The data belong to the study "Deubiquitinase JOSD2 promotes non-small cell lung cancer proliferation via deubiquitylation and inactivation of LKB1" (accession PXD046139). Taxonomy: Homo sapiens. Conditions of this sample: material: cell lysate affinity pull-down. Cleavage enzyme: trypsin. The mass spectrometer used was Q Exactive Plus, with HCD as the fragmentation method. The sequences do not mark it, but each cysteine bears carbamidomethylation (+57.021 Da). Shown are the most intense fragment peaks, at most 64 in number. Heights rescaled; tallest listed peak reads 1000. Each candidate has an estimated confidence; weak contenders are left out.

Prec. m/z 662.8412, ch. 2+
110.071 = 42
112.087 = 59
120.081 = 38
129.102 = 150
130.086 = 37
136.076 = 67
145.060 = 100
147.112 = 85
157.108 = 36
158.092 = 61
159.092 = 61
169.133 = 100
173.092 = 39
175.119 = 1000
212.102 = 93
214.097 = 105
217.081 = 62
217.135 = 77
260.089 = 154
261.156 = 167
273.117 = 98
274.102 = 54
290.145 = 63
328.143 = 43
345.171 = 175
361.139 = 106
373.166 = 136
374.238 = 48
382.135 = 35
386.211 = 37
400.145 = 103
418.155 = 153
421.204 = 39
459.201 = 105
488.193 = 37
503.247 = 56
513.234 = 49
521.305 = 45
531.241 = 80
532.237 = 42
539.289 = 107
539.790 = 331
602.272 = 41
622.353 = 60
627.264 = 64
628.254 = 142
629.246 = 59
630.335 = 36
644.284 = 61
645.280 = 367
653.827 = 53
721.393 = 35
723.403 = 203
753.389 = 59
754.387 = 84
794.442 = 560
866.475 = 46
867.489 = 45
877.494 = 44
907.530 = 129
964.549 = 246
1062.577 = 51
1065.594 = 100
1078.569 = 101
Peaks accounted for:
120.081 imm. F
129.102 y1-18
130.086 y1-17
145.060 b2
147.112 y1
260.089 b3
261.156 y2
274.102 int(GN(deam)T)
361.139 b4
374.238 y3
400.145 b5-18
418.155 b5
503.247 a6
513.234 b6-18
521.305 y4
531.241 b6
602.272 b7
622.353 y5
653.827 prec-18^2+
723.403 y6
794.442 y7
907.530 y8
964.549 y9
1065.594 y10
Best candidate: SGN(deam)TGIATTFINK
Estimated probability: 98%
Elemental formula: C57H93N15O21 | Monoisotopic mass: 1323.6670 Da | Error: +0.6 ppm | Intensity explained: 40% | Bond coverage: 11 of 12 | Protein's organism: Homo sapiens | Neutral mass: 1323.668 Da